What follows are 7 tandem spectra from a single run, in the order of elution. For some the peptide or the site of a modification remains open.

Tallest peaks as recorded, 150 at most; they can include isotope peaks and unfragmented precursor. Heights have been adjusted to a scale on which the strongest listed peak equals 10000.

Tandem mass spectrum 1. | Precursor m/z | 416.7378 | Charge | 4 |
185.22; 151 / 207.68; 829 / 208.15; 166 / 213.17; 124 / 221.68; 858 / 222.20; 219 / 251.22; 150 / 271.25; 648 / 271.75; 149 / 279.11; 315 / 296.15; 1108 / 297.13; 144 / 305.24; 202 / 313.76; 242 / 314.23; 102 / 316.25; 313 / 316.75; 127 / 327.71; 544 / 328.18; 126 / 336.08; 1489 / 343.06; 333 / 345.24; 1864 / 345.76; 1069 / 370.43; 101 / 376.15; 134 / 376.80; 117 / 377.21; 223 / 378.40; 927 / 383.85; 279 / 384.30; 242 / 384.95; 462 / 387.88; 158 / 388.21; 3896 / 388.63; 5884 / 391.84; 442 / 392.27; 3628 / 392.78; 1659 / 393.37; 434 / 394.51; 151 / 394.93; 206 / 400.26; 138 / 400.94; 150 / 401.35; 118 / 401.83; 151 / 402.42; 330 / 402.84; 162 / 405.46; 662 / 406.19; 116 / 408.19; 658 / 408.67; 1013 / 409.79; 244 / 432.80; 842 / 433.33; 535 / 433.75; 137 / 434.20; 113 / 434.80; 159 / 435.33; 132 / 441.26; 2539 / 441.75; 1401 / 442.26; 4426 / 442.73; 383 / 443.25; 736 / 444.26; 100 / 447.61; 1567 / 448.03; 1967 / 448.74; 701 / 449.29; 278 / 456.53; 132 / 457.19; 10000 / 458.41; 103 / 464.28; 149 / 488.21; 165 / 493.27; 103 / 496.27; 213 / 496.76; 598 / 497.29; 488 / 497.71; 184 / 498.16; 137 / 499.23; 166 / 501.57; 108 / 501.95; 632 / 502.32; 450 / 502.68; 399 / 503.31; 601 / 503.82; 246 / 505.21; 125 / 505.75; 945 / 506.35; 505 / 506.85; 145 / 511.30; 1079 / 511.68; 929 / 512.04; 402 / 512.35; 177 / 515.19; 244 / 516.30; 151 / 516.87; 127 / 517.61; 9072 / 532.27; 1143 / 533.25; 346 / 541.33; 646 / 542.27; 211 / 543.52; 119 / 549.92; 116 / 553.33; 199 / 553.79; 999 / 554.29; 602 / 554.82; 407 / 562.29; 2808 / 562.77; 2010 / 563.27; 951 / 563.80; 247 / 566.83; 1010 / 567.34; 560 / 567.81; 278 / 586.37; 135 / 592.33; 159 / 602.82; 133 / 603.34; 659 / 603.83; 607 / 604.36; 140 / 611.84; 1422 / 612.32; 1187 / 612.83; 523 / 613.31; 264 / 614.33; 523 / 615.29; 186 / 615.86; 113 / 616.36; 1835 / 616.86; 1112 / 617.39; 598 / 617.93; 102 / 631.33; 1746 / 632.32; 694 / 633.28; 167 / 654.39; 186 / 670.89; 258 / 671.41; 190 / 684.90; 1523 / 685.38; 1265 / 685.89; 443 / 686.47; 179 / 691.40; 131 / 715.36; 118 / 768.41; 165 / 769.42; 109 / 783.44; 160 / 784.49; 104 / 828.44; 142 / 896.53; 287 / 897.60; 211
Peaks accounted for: 296.15 is y2 +YN, 433.33 is y3 +H, 532.27 is y4 +V, 631.33 is y5 +V, 441.26 is y7++ +IH, 505.75 is y8++ +E, 562.29 is y9++ +I, 611.84 is y10++ +V, 442.26 is b1 +[+304.2071]-H, 221.68 is b1++, 541.33 is b2 +V, 392.27 is b4++ +IE, 896.53 is b5 +I, 517.61 is b6++ +H, 566.83 is b7++ +V, 378.40 is b7+++, 616.36 is b8++ +V, 684.90 is b9++ +H, 457.19 is b9+++, 533.25 is y4 iso1, 542.27 is b2 iso1, 632.32 is y5 iso1, 897.60 is b5 iso1
Top candidate: [+304.2071]-HVIEIHVVHYN - almost certain, 99%
Modifications: a TMTpro tag on the N-terminus

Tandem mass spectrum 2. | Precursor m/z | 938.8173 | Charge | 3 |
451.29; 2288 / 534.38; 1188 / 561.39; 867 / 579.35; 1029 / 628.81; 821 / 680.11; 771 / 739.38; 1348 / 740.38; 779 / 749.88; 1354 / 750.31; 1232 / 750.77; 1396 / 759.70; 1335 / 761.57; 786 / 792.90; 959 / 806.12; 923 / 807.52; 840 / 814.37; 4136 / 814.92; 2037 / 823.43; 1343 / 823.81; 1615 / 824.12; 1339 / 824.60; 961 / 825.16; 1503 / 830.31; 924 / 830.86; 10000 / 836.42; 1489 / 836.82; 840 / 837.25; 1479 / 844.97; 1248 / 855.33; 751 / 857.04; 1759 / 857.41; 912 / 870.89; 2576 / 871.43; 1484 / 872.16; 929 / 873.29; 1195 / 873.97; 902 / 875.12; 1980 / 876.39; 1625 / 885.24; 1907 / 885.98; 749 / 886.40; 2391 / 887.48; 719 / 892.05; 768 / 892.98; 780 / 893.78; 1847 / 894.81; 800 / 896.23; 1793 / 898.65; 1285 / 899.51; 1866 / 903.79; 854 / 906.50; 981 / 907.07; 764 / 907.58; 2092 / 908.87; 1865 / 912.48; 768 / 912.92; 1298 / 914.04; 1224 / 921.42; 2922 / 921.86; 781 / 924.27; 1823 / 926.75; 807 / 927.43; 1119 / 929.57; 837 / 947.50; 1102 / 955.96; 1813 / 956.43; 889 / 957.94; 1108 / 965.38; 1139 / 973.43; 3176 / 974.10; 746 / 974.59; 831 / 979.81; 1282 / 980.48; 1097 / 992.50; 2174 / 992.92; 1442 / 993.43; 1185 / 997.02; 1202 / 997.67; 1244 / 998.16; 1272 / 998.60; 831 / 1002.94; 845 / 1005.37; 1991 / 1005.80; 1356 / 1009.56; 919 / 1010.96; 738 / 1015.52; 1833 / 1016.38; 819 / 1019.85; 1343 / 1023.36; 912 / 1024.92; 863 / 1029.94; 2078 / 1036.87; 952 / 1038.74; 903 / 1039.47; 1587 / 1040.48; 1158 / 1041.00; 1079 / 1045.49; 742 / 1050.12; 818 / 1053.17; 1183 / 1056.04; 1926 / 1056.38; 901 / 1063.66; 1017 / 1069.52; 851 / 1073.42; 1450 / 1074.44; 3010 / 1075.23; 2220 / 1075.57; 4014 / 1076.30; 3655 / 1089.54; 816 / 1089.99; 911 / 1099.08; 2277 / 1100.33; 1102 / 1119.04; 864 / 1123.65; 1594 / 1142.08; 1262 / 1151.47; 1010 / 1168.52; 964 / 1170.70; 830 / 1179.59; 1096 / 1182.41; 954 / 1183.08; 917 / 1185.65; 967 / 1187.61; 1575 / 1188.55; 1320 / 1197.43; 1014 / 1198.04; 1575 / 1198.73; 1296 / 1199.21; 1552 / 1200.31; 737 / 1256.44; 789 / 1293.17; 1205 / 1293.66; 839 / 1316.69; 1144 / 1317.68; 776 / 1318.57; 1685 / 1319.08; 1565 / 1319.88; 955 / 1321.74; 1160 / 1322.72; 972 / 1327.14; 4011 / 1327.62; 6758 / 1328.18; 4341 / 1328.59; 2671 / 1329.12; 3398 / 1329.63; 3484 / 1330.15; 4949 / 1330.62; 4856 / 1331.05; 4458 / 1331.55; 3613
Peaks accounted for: 451.29 is y1 +K[+304.2071], 579.35 is y2 +Q, 739.38 is y3 +C[+57.0215], 886.40 is y4 +F, 973.43 is y5 +S, 1074.44 is y6 +T, 1187.61 is y7 +L, 1316.69 is y8 +E, 1198.04 is y14++, 823.43 is b4, 749.88 is b7++ +K[+304.2071]NE, 814.37 is b8++ +E, 870.89 is b9++ +L, 921.42 is b10++ +T, 1038.74 is b12++ +SF, 912.48 is b10-H2O++, 740.38 is y3 iso1, 887.48 is y4 iso1, 1188.55 is y7 iso1, 1317.68 is y8 iso1
Top candidate: [+304.2071]-N[+0.9840]NC[+57.0215]EK[+304.2071]NEELTSFC[+57.0215]QK[+304.2071] - about even, 45% or [+304.2071]-NN[+0.9840]C[+57.0215]EK[+304.2071]NEELTSFC[+57.0215]QK[+304.2071] - about even, 40%
Taxon: Macaca mulatta

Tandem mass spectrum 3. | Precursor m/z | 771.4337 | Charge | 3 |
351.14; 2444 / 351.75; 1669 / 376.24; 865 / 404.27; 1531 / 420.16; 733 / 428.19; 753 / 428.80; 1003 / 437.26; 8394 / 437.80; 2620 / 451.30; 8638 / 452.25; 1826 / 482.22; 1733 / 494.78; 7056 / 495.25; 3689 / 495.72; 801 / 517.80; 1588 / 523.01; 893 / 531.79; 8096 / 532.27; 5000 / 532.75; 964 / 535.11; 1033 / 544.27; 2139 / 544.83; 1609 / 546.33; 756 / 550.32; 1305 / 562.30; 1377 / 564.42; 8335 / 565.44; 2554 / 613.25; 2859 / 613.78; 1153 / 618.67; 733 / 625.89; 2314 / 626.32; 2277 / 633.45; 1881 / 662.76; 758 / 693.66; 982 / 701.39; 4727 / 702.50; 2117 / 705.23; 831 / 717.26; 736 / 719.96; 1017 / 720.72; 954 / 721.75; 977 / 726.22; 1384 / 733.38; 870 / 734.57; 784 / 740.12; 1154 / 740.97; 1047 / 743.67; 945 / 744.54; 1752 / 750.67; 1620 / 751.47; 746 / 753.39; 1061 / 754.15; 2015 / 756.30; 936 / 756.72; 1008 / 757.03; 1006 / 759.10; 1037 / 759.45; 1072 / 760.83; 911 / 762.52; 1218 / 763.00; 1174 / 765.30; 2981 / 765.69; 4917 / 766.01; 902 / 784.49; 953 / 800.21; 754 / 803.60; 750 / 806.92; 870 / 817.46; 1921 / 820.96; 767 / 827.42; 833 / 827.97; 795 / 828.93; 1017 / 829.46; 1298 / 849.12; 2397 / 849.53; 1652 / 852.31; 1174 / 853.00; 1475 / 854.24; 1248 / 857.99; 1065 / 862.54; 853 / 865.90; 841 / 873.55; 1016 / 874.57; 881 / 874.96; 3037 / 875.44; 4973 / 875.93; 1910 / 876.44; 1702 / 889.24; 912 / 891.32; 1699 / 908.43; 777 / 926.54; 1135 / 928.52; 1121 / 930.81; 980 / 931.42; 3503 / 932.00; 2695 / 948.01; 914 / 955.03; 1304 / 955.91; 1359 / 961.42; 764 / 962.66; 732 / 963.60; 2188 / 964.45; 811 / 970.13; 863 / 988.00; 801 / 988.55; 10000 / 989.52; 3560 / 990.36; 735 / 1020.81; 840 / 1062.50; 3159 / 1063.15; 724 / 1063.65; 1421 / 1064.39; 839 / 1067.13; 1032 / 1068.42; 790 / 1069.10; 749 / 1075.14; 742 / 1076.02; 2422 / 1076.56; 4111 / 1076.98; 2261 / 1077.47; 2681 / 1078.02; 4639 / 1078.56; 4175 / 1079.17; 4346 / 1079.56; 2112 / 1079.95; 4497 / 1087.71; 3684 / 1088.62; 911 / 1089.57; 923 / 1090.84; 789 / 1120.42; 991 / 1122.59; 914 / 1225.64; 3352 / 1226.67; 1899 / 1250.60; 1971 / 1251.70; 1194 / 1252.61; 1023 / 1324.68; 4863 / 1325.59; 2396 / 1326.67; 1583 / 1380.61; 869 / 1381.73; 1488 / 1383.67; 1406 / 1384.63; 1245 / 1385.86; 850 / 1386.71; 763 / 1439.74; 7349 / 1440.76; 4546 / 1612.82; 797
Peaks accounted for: 451.30 is y1 +K[+304.2071], 564.42 is y2 +L, 701.39 is y3 +H, 873.55 is y5 +TA, 437.26 is y5++, 988.55 is y6 +N[+0.9840], 494.78 is y6++, 1087.71 is y7 +V, 1250.60 is y8 +Y, 625.89 is y8++, 926.54 is y14++, 955.03 is y15++ +G, 404.27 is b1 +[+304.2071]-V, 562.30 is b3 +GT, 633.45 is b4 +A, 849.53 is b6 +SE, 1062.50 is b8 +NV, 531.79 is b8++, 1225.64 is b9 +Y, 613.25 is b9++, 1324.68 is b10 +V, 662.76 is b10++, 1439.74 is b11 +N[+0.9840], 875.44 is b14++ +TAH, 931.42 is b15++ +L, 546.33 is y2-H2O, 376.24 is a1, 544.27 is y7++ or b3-H2O, 765.69 is precursor-H2O+++, 452.25 is y1 iso1, 565.44 is y2 iso1, 702.50 is y3 iso1, 989.52 is y6 iso1, 1088.62 is y7 iso1, 1226.67 is b9 iso1, 1251.70 is y8 iso1, 1325.59 is b10 iso1, 1440.76 is b11 iso1
Top candidate: [+304.2071]-VGTASENVYVN[+0.9840]TAHLK[+304.2071] - almost certain, 99%
Modifications: a TMTpro tag on the N-terminus, deamidation on N11 and a TMTpro tag on K16

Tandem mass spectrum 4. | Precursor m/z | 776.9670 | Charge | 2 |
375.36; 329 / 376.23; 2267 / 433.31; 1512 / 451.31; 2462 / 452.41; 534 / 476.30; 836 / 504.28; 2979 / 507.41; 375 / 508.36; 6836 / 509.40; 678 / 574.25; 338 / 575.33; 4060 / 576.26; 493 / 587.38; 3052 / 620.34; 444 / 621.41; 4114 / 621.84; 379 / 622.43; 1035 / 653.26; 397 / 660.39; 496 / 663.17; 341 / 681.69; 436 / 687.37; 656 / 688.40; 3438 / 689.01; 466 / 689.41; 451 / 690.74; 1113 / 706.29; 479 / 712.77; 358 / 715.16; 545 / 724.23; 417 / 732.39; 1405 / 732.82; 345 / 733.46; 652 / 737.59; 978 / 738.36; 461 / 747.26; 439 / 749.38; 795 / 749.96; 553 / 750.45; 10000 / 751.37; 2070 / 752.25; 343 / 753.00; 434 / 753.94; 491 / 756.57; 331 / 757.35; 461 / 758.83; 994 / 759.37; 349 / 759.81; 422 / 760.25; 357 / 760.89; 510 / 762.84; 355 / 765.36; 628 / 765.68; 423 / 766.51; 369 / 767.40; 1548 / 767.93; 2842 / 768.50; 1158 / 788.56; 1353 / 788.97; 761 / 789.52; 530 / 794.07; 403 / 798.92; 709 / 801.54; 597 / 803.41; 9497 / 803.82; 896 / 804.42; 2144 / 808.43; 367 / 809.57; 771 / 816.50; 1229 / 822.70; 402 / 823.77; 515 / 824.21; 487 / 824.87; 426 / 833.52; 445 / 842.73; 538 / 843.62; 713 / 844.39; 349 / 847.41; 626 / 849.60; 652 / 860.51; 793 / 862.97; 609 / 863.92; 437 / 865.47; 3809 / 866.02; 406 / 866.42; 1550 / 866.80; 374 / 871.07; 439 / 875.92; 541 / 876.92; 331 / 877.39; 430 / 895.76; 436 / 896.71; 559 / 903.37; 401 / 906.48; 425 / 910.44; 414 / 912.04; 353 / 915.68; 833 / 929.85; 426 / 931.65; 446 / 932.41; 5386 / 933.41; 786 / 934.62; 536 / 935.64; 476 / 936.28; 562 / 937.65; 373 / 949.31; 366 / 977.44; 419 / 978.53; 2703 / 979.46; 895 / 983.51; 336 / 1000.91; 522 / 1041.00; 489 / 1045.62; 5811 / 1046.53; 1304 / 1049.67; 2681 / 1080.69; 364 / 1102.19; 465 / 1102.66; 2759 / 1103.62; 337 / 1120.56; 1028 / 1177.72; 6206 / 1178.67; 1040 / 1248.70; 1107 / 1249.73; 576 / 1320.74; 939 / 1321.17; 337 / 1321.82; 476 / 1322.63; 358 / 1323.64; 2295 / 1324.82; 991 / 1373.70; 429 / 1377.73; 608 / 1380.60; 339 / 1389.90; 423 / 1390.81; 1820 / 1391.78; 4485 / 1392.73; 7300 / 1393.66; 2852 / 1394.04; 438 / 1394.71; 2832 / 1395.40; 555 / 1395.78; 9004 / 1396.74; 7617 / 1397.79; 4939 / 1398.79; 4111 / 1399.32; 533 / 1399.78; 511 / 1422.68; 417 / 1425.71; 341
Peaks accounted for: 451.31 is y1 +K[+304.2071], 508.36 is y2 +G, 621.41 is y3 +L, 750.45 is y4 +E, 865.47 is y5 +D, 978.53 is y6 +L, 1049.67 is y7 +A, 1120.56 is y8 +A, 1177.72 is y9 +G, 376.23 is b1 +[+304.2071]-A, 504.28 is b3 +GA, 575.33 is b4 +A, 688.40 is b5 +L, 803.41 is b6 +D, 932.41 is b7 +E, 1045.62 is b8 +L, 732.39 is y4-H2O, 476.30 is a3, 433.31 is b2 or y1-H2O, 1102.66 is b9 or y8-H2O, 767.93 is precursor-H2O++, 452.41 is y1 iso1, 509.40 is y2 iso1, 576.26 is b4 iso1, 751.37 is y4 iso1, 933.41 is b7 iso1, 979.46 is y6 iso1, 1046.53 is b8 iso1, 1178.67 is y9 iso1
Top candidate: [+304.2071]-AGAALDELGK[+304.2071] - almost certain, 99%
Modifications: a TMTpro tag on the N-terminus and a TMTpro tag on K10

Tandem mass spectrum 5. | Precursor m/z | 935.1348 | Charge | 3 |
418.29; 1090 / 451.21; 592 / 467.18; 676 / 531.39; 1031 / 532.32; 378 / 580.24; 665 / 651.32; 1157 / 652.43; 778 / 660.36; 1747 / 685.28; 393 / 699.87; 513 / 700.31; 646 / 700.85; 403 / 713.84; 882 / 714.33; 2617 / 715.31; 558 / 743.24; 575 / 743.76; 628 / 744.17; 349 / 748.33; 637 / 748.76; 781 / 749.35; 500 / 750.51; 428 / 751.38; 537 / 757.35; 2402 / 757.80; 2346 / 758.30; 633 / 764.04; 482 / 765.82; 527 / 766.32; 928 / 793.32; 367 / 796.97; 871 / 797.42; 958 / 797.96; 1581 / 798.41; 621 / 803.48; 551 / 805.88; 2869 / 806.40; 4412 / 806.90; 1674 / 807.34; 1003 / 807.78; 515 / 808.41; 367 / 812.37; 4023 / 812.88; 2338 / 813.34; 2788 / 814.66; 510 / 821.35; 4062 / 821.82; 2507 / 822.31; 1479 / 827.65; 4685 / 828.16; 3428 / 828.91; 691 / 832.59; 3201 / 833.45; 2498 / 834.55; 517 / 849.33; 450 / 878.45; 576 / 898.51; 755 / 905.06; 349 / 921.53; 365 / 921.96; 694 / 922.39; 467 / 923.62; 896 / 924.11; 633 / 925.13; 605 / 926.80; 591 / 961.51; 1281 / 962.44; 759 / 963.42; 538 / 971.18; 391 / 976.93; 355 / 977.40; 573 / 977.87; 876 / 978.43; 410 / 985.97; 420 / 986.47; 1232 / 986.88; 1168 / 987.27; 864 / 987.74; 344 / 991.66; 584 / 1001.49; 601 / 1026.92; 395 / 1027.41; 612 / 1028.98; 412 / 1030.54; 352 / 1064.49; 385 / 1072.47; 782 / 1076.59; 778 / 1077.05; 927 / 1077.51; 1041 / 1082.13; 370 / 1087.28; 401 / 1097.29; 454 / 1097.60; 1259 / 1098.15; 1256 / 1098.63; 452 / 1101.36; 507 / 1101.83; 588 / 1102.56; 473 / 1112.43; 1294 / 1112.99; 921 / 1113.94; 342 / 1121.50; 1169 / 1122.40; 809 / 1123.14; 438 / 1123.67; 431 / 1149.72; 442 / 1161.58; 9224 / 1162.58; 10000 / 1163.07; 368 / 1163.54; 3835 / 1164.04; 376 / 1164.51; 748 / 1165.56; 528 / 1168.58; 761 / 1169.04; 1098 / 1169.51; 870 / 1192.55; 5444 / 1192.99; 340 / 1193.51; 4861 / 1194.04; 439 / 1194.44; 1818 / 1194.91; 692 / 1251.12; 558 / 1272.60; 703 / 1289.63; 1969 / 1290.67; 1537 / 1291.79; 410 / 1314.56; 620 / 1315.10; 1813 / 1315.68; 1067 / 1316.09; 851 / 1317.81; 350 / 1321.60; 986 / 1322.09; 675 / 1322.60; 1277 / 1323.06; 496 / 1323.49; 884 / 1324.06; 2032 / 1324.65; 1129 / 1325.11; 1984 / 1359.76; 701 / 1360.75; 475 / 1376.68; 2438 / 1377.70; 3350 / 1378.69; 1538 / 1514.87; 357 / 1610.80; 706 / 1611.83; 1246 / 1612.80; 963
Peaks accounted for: 467.18 is y3 +YER, 580.24 is y4 +L, 651.32 is y5 +A, 878.45 is y7 +QV, 1064.49 is y8 +W, 1161.58 is y9 +P, 1377.70 is y11 +SQ[+0.9840], 1611.83 is y13 +PH, 806.40 is y13++, 921.96 is y15++ +C[+57.0215]A, 986.47 is y16++ +E, 1072.47 is y18++ +GD, 418.29 is b1 +[+304.2071]-L, 531.39 is b2 +L, 660.36 is b3 +E, 832.59 is b5 +GD, 961.51 is b6 +E, 1121.50 is b7 +C[+57.0215], 1192.55 is b8 +A, 1289.63 is b9 +P, 714.33 is b10++ +H, 757.35 is b11++ +S, 821.82 is b12++ +Q[+0.9840], 1077.51 is b16++, 1112.43 is b17++ +A, 1169.04 is b18++ +L, 1315.10 is b20++ +YE, 797.42 is y13-H2O++, 812.88 is b12-H2O++, 532.32 is b2 iso1, 962.44 is b6 iso1, 1122.40 is b7 iso1, 1378.69 is y11 iso1, 1612.80 is y13 iso1
Top candidate: [+304.2071]-LLEGDEC[+57.0215]APHSQ[+0.9840]PWQVALYER - more likely than not, 70% or [+304.2071]-LLEGDEC[+57.0215]APHSQPWQ[+0.9840]VALYER - less likely, 25%
Taxon: Macaca mulatta

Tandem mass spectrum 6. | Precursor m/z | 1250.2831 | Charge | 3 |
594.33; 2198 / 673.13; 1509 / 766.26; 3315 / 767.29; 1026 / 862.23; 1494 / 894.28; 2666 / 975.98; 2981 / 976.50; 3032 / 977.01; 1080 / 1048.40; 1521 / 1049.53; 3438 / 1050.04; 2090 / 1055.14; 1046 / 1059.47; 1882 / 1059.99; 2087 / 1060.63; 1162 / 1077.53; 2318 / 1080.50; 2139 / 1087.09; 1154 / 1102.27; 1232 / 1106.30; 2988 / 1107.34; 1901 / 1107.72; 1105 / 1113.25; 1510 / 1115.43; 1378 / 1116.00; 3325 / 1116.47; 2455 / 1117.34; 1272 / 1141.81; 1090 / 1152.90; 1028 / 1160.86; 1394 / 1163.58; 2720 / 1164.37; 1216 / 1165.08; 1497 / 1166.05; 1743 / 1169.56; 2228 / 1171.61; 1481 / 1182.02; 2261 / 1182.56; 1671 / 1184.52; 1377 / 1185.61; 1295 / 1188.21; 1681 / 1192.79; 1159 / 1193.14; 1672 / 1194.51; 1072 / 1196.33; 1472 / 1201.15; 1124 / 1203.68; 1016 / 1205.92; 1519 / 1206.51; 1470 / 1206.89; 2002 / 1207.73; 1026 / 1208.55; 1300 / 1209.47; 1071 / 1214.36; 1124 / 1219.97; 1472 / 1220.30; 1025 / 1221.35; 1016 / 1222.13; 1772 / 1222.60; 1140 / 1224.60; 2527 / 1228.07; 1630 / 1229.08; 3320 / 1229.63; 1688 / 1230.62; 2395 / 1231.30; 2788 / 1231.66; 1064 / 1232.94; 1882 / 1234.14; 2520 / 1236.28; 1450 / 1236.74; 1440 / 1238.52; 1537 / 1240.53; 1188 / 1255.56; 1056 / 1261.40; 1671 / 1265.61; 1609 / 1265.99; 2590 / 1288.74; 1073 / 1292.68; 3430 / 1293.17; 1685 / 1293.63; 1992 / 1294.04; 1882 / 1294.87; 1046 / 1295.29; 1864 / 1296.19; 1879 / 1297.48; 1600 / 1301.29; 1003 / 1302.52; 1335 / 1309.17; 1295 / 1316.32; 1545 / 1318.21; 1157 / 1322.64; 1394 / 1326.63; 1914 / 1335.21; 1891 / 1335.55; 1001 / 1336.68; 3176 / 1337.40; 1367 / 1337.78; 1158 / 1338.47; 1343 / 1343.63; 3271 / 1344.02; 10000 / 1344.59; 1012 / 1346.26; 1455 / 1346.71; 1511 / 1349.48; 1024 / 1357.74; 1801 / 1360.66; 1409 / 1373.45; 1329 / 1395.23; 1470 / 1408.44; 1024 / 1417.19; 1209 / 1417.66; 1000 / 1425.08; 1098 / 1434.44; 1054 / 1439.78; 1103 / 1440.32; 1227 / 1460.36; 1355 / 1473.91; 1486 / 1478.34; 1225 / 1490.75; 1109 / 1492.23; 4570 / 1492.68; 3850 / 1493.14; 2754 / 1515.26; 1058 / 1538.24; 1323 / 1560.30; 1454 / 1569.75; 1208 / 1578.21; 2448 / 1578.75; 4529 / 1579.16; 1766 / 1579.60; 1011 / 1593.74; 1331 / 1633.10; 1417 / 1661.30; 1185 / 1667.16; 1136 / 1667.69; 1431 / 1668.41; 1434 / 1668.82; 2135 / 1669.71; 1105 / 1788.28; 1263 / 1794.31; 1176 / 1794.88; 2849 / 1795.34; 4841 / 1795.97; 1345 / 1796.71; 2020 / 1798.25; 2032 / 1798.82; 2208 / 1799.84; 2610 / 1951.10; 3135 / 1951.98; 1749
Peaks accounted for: 1163.58 is y9, 1292.68 is y10 +E, 1951.10 is y13 +PK[+304.2071]E, 1049.53 is y14++ +F, 1206.89 is y18++, 1335.21 is y20++ +C[+57.0215]P, 1492.23 is y23++ +GAW, 1578.75 is y25++ +GD, 594.33 is b3 +[+304.2071]-SSD, 766.26 is b5 +GD, 894.28 is b7 +GA, 1080.50 is b8 +W, 1240.53 is b9 +C[+57.0215], 1798.82 is b15, 1229.08 is b18++ +PK[+304.2071]E, 1439.78 is b21++ +EEY, 1560.30 is b23++ +LQ, 976.50 is y22+++ or y13++, 767.29 is b5 iso1, 1799.84 is b15 iso1, 1951.98 is y13 iso1
Top candidate: [+304.2071]-SSDGDGAWC[+57.0215]PAGSVFPK[+304.2071]EEEYLQVDLQR - highly likely, 90%
Modifications: a TMTpro tag on the N-terminus, carbamidomethylation on C9 and a TMTpro tag on K17

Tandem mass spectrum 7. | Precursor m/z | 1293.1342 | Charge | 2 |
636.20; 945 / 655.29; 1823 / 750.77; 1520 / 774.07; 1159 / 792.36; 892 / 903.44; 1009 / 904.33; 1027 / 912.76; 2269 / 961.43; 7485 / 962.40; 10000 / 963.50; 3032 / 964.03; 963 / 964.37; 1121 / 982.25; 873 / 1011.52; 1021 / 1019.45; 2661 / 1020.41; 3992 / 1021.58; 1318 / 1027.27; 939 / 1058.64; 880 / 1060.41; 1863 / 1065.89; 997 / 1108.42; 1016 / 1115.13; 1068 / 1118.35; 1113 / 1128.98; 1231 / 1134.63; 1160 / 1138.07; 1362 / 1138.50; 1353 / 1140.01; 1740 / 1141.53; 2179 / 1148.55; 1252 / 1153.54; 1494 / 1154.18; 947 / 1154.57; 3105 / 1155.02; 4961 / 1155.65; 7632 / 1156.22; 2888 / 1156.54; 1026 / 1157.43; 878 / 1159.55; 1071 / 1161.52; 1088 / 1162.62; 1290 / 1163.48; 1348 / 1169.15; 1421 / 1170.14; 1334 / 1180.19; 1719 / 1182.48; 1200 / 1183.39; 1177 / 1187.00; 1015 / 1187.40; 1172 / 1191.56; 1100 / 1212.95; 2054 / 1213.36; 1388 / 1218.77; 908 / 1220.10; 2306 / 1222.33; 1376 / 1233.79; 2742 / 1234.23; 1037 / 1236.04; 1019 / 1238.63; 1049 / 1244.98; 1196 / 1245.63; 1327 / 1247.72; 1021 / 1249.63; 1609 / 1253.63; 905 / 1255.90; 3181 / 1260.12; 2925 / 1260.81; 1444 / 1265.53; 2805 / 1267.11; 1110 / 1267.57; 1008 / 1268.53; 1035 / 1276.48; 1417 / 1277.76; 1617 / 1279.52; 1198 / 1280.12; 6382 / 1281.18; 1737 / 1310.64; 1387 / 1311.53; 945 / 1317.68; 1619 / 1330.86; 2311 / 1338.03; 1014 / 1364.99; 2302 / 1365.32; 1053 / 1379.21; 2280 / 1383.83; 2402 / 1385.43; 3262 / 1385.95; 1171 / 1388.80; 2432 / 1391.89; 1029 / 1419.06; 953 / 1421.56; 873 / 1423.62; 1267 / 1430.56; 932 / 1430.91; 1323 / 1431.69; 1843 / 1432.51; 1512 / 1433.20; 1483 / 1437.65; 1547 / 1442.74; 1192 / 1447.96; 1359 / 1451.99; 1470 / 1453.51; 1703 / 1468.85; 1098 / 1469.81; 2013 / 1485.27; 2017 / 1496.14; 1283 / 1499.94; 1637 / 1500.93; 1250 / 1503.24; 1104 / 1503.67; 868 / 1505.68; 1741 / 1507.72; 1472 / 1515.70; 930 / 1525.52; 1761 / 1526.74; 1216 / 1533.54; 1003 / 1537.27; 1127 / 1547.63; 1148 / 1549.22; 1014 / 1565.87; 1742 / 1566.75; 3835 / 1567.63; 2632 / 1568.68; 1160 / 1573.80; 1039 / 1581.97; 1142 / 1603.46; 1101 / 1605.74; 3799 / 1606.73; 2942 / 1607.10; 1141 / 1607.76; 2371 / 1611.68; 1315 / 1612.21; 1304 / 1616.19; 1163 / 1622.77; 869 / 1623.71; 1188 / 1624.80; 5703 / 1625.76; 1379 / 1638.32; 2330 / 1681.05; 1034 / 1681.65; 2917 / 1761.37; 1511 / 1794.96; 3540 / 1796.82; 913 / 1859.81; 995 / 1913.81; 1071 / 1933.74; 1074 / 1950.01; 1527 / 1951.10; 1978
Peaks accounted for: 636.20 is y5, 961.43 is y8 +PVE, 1161.52 is y10 +TV, 1437.65 is y12 +Q[+0.9840]F, 1566.75 is y13 +E, 1794.96 is y15 +LD, 1019.45 is b6, 1148.55 is b7 +E, 1624.80 is b11, 1950.01 is b14 +PVE, 1507.72 is b10-H2O, 1249.63 is a8, 1567.63 is y13 iso1, 1625.76 is b11 iso1, 1951.10 is b14 iso1
Top candidate: [+304.2071]-DSFHLDEQ[+0.9840]FTVPVEMMQAR - less likely, 30% or [+304.2071]-DSFHLDEQFTVPVEMMQ[+0.9840]AR - less likely, 20%

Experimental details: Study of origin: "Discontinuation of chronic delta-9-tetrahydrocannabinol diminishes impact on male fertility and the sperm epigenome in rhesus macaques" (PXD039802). The sample was prepared from Macaca mulatta. Recorded for this sample: run type: fraction series; material: seminal fluid; mixed conditions: pre-THC, moderate THC, heavy THC and post-discontinuation samples plus pooled reference. Proteolytic enzyme: trypsin. The peptides were measured on Orbitrap Fusion. Fragment tolerance: 0.5 m/z.